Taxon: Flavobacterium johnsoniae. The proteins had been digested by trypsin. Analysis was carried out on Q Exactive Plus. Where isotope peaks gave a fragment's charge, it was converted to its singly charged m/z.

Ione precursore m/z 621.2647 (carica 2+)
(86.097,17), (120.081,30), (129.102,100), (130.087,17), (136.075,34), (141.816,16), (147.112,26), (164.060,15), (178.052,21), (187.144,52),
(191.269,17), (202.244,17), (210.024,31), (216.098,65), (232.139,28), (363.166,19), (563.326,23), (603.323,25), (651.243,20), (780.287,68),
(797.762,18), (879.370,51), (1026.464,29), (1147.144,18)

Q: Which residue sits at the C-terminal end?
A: Arginine, written R.

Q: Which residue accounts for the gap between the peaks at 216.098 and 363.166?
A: The step is 147.068; phenylalanine (F) has residue mass 147.068 and matches it.

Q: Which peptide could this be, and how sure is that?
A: {"TNFVEGC(+57.02)SN(+0.98)GR": 0.95}

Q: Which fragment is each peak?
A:
m/z 120.081: F immonium
m/z 216.098: b2
m/z 232.139: y2
m/z 363.166: b3
m/z 651.243: y6
m/z 780.287: y7
m/z 879.370: y8

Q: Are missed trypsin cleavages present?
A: No missed cleavages.

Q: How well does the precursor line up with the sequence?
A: By calculation the m/z is 621.2644, which means an error of +0.5 ppm.